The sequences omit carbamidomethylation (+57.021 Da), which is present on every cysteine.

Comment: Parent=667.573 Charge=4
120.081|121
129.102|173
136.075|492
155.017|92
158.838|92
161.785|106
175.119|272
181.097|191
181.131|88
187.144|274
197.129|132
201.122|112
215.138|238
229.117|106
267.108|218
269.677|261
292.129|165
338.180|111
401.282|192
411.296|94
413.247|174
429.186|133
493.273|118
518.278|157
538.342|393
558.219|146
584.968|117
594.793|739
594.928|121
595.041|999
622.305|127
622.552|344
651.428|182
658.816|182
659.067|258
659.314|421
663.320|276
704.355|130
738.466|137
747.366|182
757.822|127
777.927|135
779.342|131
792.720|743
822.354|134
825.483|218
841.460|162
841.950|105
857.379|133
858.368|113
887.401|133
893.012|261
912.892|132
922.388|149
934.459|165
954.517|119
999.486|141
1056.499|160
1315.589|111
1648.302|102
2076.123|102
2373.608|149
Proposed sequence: YQHELEDAEGRADQAESSLHLIR, probability 0.99
Calculated monoisotopic mass: 2666.2685 Da
Intensity explained: 50%
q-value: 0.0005
Taxon: Caenorhabditis elegans
Order not shown by the fragments: Y1-Q2, E4-E6, A8-E9, G10-D13, Q14-A15
Fragment annotation: y1 at 175.119, y3 at 401.282, y4 at 538.342, y4^2 at 269.677, y5 at 651.428, y6 at 738.466, y7 at 825.483, y7^2 at 413.247, y14^3 at 518.278, y16^3 at 584.968, y17^2 at 934.459, y21^3 at 792.720, y21^4 at 594.793, b2 at 292.129, b3 at 429.186, b13^2 at 757.822, b15^2 at 857.379, b16-H2O^2 at 912.892, precursor-NH3^4 at 663.320, internal-SLH at 338.180, Imm-Y at 136.075, y21^4 13C at 595.041

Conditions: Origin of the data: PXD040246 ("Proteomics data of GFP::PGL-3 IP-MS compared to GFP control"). Organism of origin: Caenorhabditis elegans. Recorded for this sample: material: embryos; treatment: heat stress (26 °C); extract: GFP-Trap immunoprecipitation. The protein sample was treated with trypsin for digestion. Spectra were recorded on Orbitrap Exploris 480 using HCD fragmentation.